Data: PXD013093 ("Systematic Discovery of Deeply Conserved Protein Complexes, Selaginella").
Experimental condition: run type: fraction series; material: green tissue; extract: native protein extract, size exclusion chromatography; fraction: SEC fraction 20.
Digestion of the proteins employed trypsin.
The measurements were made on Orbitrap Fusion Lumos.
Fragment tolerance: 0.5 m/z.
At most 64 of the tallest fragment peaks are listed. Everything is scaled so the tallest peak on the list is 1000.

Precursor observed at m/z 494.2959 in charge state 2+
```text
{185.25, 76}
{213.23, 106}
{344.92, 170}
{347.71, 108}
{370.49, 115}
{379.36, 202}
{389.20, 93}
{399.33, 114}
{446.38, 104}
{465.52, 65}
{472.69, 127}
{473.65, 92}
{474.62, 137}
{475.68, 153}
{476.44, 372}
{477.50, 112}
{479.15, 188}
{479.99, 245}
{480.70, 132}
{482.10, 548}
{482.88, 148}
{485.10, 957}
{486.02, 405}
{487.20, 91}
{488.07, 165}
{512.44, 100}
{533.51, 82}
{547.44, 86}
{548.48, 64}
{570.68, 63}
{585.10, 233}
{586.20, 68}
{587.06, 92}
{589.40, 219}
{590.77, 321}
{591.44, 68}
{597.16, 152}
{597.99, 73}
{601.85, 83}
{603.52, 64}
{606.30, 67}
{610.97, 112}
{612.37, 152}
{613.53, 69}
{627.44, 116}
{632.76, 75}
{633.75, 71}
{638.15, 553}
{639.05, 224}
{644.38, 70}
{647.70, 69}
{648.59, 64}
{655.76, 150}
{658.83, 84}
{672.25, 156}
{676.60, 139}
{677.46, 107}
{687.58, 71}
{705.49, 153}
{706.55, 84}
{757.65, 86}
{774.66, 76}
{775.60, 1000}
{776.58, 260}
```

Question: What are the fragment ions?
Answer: a2 185.25; b2 213.23; y3 389.20; b4 399.33; y4 476.44; y4 iso1 477.50; prec-H2O(2+) 485.10; b5 512.44; y5 589.40; y7 775.60; y7 iso1 776.58

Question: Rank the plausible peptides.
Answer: VLGEISLTR - 95%

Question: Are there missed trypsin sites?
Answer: No missed sites.

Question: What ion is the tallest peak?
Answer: The identity of the m/z 775.60 peak is y7: the last 7 residues (GEISLTR), charge 1+.

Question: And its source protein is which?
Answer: Importin N-terminal domain-containing protein (SELMODRAFT_185753, D8T5X6), residues 339 to 347 (not unique: other genes encoding it, 1).

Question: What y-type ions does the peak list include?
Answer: y3, y4, y5 and y7.